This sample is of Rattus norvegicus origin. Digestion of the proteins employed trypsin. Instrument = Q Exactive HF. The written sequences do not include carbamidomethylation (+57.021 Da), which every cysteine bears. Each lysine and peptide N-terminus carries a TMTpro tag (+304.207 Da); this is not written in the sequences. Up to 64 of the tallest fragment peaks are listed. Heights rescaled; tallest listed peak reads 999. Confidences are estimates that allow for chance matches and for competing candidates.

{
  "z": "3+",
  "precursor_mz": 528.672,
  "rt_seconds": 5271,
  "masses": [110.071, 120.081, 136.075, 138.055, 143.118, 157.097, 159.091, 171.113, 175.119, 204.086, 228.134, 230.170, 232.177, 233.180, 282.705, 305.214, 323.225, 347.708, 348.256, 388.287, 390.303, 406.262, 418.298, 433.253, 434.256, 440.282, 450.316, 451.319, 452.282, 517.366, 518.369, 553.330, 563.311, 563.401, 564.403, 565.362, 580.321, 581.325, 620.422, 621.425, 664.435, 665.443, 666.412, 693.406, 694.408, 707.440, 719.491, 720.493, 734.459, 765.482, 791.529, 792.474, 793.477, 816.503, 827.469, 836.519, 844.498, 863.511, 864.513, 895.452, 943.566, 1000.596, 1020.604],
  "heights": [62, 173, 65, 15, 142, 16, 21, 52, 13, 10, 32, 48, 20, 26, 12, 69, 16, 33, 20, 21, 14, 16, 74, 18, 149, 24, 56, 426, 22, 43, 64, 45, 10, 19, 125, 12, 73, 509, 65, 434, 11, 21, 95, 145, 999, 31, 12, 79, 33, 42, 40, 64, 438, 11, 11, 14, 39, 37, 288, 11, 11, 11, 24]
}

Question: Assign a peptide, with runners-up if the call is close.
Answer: EFLVAVGLK
ID confidence: very strong, 99%

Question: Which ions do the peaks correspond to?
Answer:
ion	m/z
y_1+	451.319
y_2+	564.403
y_2++	282.705
y_3+	621.425
y_4+	720.493
y_5+	791.529
b_1+	434.256
b_2+	581.325
b_3+	694.408
b_4+	793.477
b_5+	864.513
b_7+	1020.604
b_2-H2O+	563.311
a_1+	406.262
a_2+	553.330
a_3+	666.412
a_4+	765.482
a_5+	836.519
internal-VA-CO	143.118
internal-VG	157.097
internal-VA	171.113
internal-AVG	228.134
Imm-F	120.081
intact tag	305.214

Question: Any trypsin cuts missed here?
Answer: Zero.

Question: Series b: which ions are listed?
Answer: b1, b2, b3, b4, b5 and b7.

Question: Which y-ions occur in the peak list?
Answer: y1, y2, y3, y4 and y5.